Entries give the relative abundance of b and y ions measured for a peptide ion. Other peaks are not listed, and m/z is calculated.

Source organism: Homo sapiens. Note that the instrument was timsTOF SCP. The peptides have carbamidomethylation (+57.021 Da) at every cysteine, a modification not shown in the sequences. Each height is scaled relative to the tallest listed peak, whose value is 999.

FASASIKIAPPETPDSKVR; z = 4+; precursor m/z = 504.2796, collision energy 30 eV
245.161 241 y4++
274.187 591 y2+
306.145 416 b3+
351.201 583 y6++
377.182 292 b4+
401.725 882 y7++
402.282 547 y3+
409.742 598 b8++
464.214 306 b5+
489.314 729 y4+
493.787 131 b10++
514.772 992 y9++
563.299 707 y10++
577.298 153 b6+
604.341 335 y5+
655.359 401 y12++
701.394 999 y6+
705.393 496 b7+
802.442 350 y7+
818.477 357 b8+
889.514 160 b9+
931.484 416 y8+
1028.537 554 y9+

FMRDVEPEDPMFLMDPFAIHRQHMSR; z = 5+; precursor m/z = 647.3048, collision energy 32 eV
275.626 785 b4++
279.116 623 b2+
393.191 589 y3+
435.217 222 b3+
438.208 572 b7++
530.250 452 y4+
532.780 811 y8++
550.244 324 b4+
560.242 418 b9++
568.299 990 y9++
608.769 777 b10++
641.833 555 y10++
649.313 606 b5+
658.309 359 y5+
690.359 606 y11++
747.823 367 b12++
747.873 743 y12++
778.355 649 b6+
813.393 658 y13++
814.410 495 y6+
869.935 580 y14++
943.469 768 y15++
1004.451 410 b8+
1057.516 999 y17++
1119.478 316 b9+

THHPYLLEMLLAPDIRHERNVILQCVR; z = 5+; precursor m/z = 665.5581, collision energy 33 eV
318.648 715 b5++
375.190 704 b6++
376.173 631 b3+
431.732 799 b7++
434.218 431 y3+
473.226 221 b4+
496.253 999 b8++
562.277 421 y4+
579.332 852 y9++
636.289 967 b5+
643.854 852 y10++
674.858 620 b11++
675.361 568 y5+
712.383 358 y11++
749.373 273 b6+
788.445 620 y6+
790.434 221 y12++
846.976 505 y13++
862.457 883 b7+
953.015 431 y15++
991.500 210 b8+
1001.556 568 y8+

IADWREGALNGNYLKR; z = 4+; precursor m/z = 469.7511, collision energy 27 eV
290.184 999 y4++
303.214 311 y2+
347.206 781 y5++
416.298 470 y3+
579.361 705 y4+
592.296 294 b11++
693.404 630 y5+
750.426 319 y6+
864.469 344 y7+
899.437 319 b8+

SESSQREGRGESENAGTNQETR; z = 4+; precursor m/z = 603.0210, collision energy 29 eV
276.167 226 y2+
405.209 513 y3+
533.268 533 y4+
602.271 346 b11++
647.311 706 y5+
710.308 999 b13++
748.358 133 y6+
767.330 506 b14++
802.848 220 b15++
805.380 579 y7+
831.359 686 b16++
867.885 433 y16++
881.883 127 b17++

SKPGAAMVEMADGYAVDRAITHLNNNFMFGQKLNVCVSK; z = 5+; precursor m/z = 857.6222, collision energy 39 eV
216.134 921 b2+
234.145 599 y2+
333.213 966 y3+
371.699 888 b8++
436.221 611 b9++
474.271 943 y8++
493.244 433 y4+
512.283 311 b6+
538.300 999 y9++
566.811 566 y10++
592.312 777 y5+
594.773 877 b12++
640.345 433 y11++
643.323 211 b7+
704.815 533 b14++
706.355 611 y6+
742.392 455 b8+
819.439 621 y7+
871.434 455 b9+
947.534 444 y8+
950.464 699 y16++
1068.017 644 b21++
1075.593 355 y9+

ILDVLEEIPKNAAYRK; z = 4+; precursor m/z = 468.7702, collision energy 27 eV
342.202 552 b3+
474.275 540 y8++
537.314 999 y4+
608.352 411 y5+
716.401 646 y12++
722.394 435 y6+
850.489 611 y7+
947.542 458 y8+
1189.669 270 y10+

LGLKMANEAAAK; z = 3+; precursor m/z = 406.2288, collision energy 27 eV
218.150 576 y2+
289.187 434 y3+
412.292 934 b4+
614.369 717 b6+
674.347 815 y7+
805.387 999 y8+